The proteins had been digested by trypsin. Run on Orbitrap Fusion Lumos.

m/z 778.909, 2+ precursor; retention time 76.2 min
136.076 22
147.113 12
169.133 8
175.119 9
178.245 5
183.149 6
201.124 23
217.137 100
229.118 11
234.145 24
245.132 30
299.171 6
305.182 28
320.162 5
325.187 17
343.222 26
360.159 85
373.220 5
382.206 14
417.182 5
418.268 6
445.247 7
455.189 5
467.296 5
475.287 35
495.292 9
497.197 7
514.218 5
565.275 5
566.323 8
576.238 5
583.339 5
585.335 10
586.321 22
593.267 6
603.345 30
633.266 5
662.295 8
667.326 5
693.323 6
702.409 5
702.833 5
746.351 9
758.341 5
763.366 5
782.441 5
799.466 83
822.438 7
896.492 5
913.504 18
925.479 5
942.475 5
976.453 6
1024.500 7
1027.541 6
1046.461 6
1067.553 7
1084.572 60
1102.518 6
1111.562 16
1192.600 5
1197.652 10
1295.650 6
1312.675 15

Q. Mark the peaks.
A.
y1: 147.113
y2: 234.145
y3: 305.182
y4: 418.268
y5: 475.287
y6: 603.345
y7: 702.409
y8: 799.466
y9: 913.504
y10: 1027.541
y11: 1084.572
y12: 1197.652
y13: 1312.675
b2: 245.132
b3: 360.159
b7: 758.341
y6-H2O: 585.335
y6-NH3: 586.321
y8-NH3: 782.441
y9-NH3: 896.492
y11-NH3: 1067.553
y13-NH3: 1295.650
a2: 217.137
int. ID-CO: 201.124
int. ID: 229.118
int. QGI: 299.171
int. PVQ: 325.187
int. PVQG: 382.206
int. PVQGI: 495.292

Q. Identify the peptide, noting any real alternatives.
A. MIDIGNNPVQGIASK
Estimated confidence: 0.99

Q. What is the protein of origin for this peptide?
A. Cytochrome c oxidase subunit 4 (g.12191, A0A1B6GJI5, Cuerna arida), residues 155 to 169.

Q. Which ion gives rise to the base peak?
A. The ion at m/z 217.137 is a2, corresponding to the first 2 residues (MI), charge 1+, minus CO.

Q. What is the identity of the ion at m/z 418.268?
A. The ion y4 accounts for m/z 418.268: the last 4 residues (IASK), charge 1+.

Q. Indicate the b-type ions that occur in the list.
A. b2, b3 and b7.